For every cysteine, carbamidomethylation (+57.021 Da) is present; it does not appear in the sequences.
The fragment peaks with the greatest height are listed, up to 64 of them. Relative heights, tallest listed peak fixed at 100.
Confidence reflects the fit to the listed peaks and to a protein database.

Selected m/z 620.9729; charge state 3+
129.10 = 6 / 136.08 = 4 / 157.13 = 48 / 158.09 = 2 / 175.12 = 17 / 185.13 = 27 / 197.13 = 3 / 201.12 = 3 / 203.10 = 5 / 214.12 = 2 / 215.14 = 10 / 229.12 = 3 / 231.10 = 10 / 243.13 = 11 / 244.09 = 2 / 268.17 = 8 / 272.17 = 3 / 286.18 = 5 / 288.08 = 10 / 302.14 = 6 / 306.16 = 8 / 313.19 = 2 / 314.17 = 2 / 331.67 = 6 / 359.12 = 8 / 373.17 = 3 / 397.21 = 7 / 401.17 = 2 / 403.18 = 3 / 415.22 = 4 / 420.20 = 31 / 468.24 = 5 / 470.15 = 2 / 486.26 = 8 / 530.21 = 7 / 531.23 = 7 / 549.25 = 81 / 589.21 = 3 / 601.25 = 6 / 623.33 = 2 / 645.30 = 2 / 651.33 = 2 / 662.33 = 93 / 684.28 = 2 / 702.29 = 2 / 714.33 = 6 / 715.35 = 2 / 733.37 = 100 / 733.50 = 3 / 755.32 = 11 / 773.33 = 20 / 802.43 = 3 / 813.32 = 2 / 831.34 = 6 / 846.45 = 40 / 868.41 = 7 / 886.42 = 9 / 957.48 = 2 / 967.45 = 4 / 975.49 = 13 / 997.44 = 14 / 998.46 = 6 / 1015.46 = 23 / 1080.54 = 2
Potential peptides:
1) ALTEAN(+0.98)GDIELAIENMR (95%)
Mods: deamidation on N6
Calculated mass: 1859.8935 Da
Precursor mass error: +1.8 ppm
Neutral mass: 1859.897 Da
Ions assigned: {"y1": 175.12, "y2": 306.16, "y3": 420.20, "y4": 549.25, "y5": 662.33, "y5^2": 331.67, "y6": 733.37, "y7": 846.45, "y8": 975.49, "b2": 185.13, "b3": 286.18, "b5": 486.26, "b8": 773.33, "b9": 886.42, "b10": 1015.46, "y1-NH3": 158.09, "y3-NH3": 403.18, "y4-H2O": 531.23, "y5-NH3": 645.30, "y6-H2O": 715.35, "y8-H2O": 957.48, "b3-H2O": 268.17, "b4-H2O": 397.21, "b5-H2O": 468.24, "b8-H2O": 755.32, "b9-H2O": 868.41, "b10-H2O": 997.44, "a2": 157.13, "LT-H2O internal": 197.13, "DI-CO internal": 201.12, "TE-CO internal": 203.10, "LT internal": 215.14, "DI internal": 229.12, "TE internal": 231.10, "IE internal": 243.13, "EN internal": 244.09, "N(+0.98)GD internal": 288.08, "TEA internal": 302.14, "ELA internal": 314.17, "AN(+0.98)GD internal": 359.12, "N(+0.98)GDI internal": 401.17}

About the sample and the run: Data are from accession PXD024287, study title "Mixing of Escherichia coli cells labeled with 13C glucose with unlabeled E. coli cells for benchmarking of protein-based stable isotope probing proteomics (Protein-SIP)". Sample species: Escherichia coli. Protease used: trypsin. Instrument = Q Exactive Plus; fragmentation = HCD.